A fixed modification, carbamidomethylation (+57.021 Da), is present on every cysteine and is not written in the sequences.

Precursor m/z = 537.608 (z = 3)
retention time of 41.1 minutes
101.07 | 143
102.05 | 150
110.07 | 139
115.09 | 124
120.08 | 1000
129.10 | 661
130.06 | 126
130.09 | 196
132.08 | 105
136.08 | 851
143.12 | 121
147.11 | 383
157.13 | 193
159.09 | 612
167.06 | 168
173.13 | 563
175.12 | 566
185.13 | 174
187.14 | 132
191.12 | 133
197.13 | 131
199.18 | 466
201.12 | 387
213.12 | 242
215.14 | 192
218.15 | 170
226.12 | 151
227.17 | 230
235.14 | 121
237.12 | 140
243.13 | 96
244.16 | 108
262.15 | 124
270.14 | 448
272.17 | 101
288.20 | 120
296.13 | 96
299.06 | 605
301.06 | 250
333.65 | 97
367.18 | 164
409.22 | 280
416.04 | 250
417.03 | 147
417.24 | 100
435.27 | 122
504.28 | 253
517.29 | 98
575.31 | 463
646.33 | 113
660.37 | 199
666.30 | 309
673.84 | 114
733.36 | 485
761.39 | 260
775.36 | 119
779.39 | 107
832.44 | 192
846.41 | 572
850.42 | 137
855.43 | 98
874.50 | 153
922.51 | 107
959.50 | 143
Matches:
#1 THGLPCLAWASAQAK, probability 99%
Modifications: only the fixed ones | Bond coverage: 10 of 14 | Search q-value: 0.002 | Neutral mass: 1609.802 Da | Cleavage: one end was not made by the enzyme | Order not fixed by the main ion series: T1-G3, P5-C6, A12-Q13
Fragment annotation: y1 147.11 | y2 218.15 | y4 417.24 | y5 504.28 | y6 575.31 | y7 761.39 | b3 296.13 | b4 409.22 | b6 666.30 | b6++ 333.65 | b7 779.39 | b8 850.42 | y1-H2O 129.10 | y1-NH3 130.09 | y2-NH3 201.12 | imm(Q) 101.07 | imm(H) 110.07 | imm(W) 159.09

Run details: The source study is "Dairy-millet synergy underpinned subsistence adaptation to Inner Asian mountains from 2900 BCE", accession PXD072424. Sample: Homo sapiens. The sample: material: dental calculus; extract: EDTA demineralization, FASP tryptic digest. Proteins were subjected to digestion with trypsin. Instrument of acquisition: Q Exactive HF.